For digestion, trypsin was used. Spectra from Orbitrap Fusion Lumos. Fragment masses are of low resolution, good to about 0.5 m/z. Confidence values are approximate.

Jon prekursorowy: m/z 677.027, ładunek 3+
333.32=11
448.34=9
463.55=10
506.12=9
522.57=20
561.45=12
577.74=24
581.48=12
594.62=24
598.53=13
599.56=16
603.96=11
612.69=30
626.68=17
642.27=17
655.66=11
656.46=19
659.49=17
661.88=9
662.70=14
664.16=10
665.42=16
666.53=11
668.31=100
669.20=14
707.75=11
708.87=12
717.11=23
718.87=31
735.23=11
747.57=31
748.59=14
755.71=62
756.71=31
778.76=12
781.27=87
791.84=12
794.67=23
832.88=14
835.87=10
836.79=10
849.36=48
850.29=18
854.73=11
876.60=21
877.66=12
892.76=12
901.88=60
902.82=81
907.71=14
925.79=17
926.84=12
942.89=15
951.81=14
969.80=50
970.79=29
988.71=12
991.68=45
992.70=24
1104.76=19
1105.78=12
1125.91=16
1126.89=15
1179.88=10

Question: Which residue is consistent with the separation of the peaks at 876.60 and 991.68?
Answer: Gap: 115.08 | Match: aspartate (D) | Residue mass: 115.03

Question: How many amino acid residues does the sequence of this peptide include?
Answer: Residue count: 18.

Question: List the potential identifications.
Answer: VKPVAVLAM(ox)IDEGELDWK
Conf.: 0.99
Next best: none

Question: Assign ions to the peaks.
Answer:
333.32	y2 +WK
448.34	y3 +D
561.45	y4 +L
747.57	y6 +GE
876.60	y7 +E
991.68	y8 +D
1104.76	y9 +I
626.68	y10^2+ +M(ox)
901.88	y16^2+
594.62	b6
707.75	b7 +L
778.76	b8 +A
925.79	b9 +M(ox)
463.55	b9^2+
577.74	b11^2+ +ID
642.27	b12^2+ +E
735.23	b14^2+ +GE
791.84	b15^2+ +L
849.36	b16^2+ +D
907.71	b9-H2O
748.59	y6 isotope
877.66	y7 isotope
926.84	b9 isotope
992.70	y8 isotope
1105.78	y9 isotope

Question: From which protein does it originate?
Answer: inorganic diphosphatase (SELMODRAFT_35922, D8QMR6), residues 138 to 155 (not unique: other genes encoding it, 1).

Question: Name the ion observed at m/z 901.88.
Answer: The peak at m/z 901.88 is assigned to y16^2+, which represents the last 16 residues (PVAVLAMIDEGELDWK), charge 2+.

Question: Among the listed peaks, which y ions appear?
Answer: y2, y3, y4, y6, y7, y8, y9, y10 and y16.